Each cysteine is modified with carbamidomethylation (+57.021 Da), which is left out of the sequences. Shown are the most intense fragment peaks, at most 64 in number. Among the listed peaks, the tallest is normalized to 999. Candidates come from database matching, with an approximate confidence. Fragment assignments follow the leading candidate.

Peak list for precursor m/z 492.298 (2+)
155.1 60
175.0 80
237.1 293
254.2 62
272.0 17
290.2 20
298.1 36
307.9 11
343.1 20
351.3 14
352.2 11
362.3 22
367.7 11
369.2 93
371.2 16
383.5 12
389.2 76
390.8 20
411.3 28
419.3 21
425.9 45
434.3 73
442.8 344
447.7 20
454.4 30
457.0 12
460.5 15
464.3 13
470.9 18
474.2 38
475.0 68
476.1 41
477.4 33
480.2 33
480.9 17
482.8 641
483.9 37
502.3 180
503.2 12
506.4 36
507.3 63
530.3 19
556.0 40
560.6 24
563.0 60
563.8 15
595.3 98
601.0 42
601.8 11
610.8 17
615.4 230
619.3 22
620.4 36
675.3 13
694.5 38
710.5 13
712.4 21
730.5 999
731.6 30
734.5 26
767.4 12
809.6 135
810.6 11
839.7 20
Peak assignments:
ion	m/z
y1+	175.0
b2-NH3+	237.1
b2+	254.2
b3+	369.2
y3+	389.2
precursor-H2O++	482.8
y4+	502.3
y4+ 13C	503.2
b5+	595.3
y5+	615.4
b6+	694.5
y6-H2O+	712.4
y6+	730.5
y6+ 13C	731.6
b7+	809.6
b7+ 13C	810.6
Match: (+26.02)-VKDIIVDR 30%

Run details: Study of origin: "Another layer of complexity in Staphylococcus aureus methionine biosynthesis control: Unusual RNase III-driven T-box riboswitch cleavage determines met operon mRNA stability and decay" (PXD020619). Taxon: Staphylococcus aureus subsp. aureus str. Newman. Peptides were produced with trypsin as the protease. The method of fragmentation was CID. Expect fragment mass errors of up to 0.5 m/z.